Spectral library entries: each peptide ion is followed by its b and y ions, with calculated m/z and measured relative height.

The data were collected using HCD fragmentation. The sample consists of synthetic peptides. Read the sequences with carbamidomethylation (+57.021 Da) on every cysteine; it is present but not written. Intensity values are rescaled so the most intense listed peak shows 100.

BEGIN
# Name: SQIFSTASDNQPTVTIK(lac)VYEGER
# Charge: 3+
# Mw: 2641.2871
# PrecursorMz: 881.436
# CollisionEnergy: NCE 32
	175.119 <55> <y1>
	181.095 <16> <y3(2+)>
	216.098 <100> <b2>
	304.162 <3> <y2>
	329.182 <53> <b3>
	361.183 <38> <y3>
	476.250 <4> <b4>
	476.740 <10> <y7(2+)>
	490.226 <22> <y4>
	563.282 <13> <b5>
	653.289 <54> <y5>
	732.391 <14> <y12(2+)>
	752.357 <29> <y6>
	937.426 <34> <b9>
	952.473 <64> <y7>
	954.471 <3> <y16(2+)>
	1040.513 <2> <y18(2+)>
	1065.557 <31> <y8>
	1077.042 <3> <b19(2+)>
	1166.605 <24> <y9>
	1179.528 <1> <b11>
	1265.674 <27> <y10>
	1366.721 <13> <y11>
	1463.774 <31> <y12>
	1476.697 <3> <b14>
END

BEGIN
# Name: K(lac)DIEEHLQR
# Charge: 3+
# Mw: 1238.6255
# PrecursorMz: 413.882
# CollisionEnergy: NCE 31
	175.119 <100> <y1>
	208.634 <2> <y3(2+)>
	303.178 <30> <y2>
	316.150 <26> <b2>
	341.685 <14> <y5(2+)>
	344.163 <3> <b5(2+)>
	406.206 <31> <y6(2+)>
	412.693 <8> <b6(2+)>
	416.262 <57> <y3>
	429.234 <17> <b3>
	462.749 <48> <y7(2+)>
	520.262 <70> <y8(2+)>
	533.264 <3> <b8(2+)>
	553.320 <24> <y4>
	558.277 <4> <b4>
	682.363 <24> <y5>
	687.320 <3> <b5>
	811.406 <30> <y6>
	824.378 <1> <b6>
END

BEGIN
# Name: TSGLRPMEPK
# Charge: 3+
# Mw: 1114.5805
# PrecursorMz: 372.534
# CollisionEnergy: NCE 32
	122.586 <1> <y2(2+)>
	147.113 <29> <y1>
	187.108 <14> <y3(2+)>
	189.087 <17> <b2>
	244.166 <100> <y2>
	301.154 <1> <y5(2+)>
	306.677 <1> <b6(2+)>
	379.205 <3> <y6(2+)>
	435.747 <7> <y7(2+)>
	436.718 <1> <b8(2+)>
	464.258 <52> <y8(2+)>
	504.249 <1> <y4>
	507.774 <53> <y9(2+)>
	515.294 <1> <b5>
	601.301 <4> <y5>
	612.346 <1> <b6>
	743.387 <5> <b7>
	757.403 <1> <y6>
	872.429 <1> <b8>
END

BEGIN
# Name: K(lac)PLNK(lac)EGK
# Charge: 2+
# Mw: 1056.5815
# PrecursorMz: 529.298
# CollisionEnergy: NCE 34
	147.113 <5> <y1>
	204.134 <21> <y2>
	298.176 <11> <b2>
	324.172 <1> <y5(2+)>
	333.177 <6> <y3>
	363.213 <1> <b5(2+)>
	380.714 <1> <y6(2+)>
	411.260 <16> <b3>
	427.735 <1> <b6(2+)>
	429.240 <41> <y7(2+)>
	456.245 <1> <b7(2+)>
	525.303 <12> <b4>
	533.293 <12> <y4>
	647.336 <31> <y5>
	725.419 <4> <b5>
	760.420 <37> <y6>
	854.462 <5> <b6>
	857.473 <100> <y7>
	911.483 <2> <b7>
END